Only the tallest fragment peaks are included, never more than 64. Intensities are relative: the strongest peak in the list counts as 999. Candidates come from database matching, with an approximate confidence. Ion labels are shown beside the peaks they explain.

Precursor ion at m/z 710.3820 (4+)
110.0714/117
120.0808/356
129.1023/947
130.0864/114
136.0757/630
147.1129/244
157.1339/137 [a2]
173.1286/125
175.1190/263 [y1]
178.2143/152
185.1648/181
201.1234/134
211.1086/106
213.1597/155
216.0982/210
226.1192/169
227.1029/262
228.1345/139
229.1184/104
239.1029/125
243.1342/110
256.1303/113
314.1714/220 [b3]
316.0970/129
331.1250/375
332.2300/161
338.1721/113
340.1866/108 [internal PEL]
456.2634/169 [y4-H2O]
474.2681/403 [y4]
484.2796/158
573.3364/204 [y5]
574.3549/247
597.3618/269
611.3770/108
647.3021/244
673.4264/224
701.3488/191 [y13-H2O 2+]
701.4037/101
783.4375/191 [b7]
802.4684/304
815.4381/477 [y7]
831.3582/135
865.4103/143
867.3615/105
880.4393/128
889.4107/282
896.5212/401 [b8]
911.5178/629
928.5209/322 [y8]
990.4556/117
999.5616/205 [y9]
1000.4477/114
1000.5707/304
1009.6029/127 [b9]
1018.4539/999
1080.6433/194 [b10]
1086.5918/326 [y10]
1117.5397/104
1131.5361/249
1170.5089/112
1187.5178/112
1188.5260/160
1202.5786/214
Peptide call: AIENIKNIIAPELEGM(ox)SALNQVAIDR
Conf.: confident
Modifications: oxidation on M16; Molecular formula: C122H208N34O41S; Precursor error: +1.1 ppm; Bonds covered: 12 of 25; Residues whose order the peaks leave open: A1-E3, N4-N7, P11-M16, N20-Q21, A23-D25

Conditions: The sample was sourced from Borreliella burgdorferi. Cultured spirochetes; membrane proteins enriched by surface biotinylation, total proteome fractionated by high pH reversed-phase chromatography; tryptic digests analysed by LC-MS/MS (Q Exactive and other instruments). Sample details: run type: fraction series; strain: B31-5A4; extract: total proteome, high pH reversed-phase fractionation; fraction: fraction 8.